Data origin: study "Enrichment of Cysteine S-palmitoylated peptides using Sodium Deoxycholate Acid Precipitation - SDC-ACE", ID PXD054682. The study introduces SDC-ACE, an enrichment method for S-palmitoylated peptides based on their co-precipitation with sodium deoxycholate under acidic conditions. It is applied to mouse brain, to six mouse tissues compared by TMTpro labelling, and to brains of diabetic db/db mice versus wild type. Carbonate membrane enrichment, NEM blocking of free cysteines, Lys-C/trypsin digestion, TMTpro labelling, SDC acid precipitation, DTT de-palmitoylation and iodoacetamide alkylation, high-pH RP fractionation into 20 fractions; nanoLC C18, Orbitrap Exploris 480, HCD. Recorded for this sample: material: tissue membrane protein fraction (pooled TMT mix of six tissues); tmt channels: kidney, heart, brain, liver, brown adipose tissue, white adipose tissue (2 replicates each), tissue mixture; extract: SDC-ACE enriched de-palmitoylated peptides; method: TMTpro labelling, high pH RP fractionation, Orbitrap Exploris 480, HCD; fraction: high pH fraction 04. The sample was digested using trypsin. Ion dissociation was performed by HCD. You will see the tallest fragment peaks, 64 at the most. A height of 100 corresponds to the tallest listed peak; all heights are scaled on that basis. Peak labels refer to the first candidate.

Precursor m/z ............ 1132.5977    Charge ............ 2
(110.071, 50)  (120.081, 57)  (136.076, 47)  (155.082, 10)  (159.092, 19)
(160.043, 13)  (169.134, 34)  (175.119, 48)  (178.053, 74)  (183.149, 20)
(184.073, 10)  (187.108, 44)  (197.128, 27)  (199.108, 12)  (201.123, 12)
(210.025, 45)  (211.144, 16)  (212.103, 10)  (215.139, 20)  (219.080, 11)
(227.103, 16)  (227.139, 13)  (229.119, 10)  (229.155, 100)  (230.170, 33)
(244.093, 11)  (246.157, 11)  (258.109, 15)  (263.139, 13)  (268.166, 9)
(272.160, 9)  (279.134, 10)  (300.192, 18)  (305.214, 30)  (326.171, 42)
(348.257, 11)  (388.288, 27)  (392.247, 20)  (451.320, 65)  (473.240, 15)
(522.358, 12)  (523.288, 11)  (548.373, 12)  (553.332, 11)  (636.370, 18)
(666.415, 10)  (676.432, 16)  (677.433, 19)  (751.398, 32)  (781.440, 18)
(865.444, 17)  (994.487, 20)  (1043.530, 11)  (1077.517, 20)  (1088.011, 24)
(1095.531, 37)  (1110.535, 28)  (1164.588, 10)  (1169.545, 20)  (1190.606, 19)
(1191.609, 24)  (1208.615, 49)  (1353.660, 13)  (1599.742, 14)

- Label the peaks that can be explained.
  y2	229.155
b1	392.247
b2	523.288
b3	636.370
b4	751.398
b5	865.444
b6	994.487
b7	1095.531
b8	1208.615
y2-H2O	211.144
b7-H2O	1077.517
b8-H2O	1190.606
int PVE	326.171
int PVEF	473.240
immonium F	120.081
cleaved tag	305.214
b8-H2O 13C	1191.609

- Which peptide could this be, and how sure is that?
  * [TMTpro]-SMIDNETLPVEFLGGQPL (prob. 99%)

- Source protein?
  Carnitine O-acetyltransferase (Crat, P47934, Mus musculus), residues 151 to 168.